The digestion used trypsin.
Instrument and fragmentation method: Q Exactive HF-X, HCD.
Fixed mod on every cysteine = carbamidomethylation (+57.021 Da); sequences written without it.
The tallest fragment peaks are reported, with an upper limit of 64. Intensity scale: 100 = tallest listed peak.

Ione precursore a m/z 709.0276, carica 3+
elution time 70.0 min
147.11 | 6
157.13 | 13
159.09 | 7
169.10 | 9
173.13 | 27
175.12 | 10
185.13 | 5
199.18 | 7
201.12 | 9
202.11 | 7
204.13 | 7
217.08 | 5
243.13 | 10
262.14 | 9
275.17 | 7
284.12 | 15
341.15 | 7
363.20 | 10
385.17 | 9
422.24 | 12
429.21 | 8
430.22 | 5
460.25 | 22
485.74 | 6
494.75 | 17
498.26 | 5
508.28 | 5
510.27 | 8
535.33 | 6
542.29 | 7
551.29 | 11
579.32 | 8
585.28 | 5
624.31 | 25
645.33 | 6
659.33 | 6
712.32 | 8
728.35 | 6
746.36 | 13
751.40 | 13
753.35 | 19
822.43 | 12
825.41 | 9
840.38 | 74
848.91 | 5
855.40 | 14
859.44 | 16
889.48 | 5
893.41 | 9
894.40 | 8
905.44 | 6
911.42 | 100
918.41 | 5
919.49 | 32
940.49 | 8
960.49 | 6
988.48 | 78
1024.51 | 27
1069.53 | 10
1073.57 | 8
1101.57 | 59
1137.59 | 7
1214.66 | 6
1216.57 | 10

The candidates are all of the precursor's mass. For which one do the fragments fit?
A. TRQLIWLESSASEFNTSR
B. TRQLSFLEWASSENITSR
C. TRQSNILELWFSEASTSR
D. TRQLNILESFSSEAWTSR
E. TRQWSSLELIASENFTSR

Choice E, TRQWSSLELIASENFTSR.

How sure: 99%
Marked peaks:
157.13 → internal IA-28
159.09 → Imm-W
173.13 → internal SL-28
175.12 → y1
185.13 → internal IA
201.12 → internal SL
217.08 → internal SE
243.13 → internal LE
363.20 → y3
430.22 → b7(2+)
485.74 → b8-18(2+)
494.75 → b8(2+)
510.27 → y4
542.29 → b9-18(2+)
551.29 → b9(2+)
624.31 → y5
659.33 → b5
728.35 → b6-18
746.36 → b6
753.35 → y6
840.38 → y7
859.44 → b7
893.41 → y8-18
894.40 → y8-17
911.42 → y8
960.49 → a8
988.48 → b8
1024.51 → y9
1073.57 → a9
1101.57 → b9
1137.59 → y10
1214.66 → b10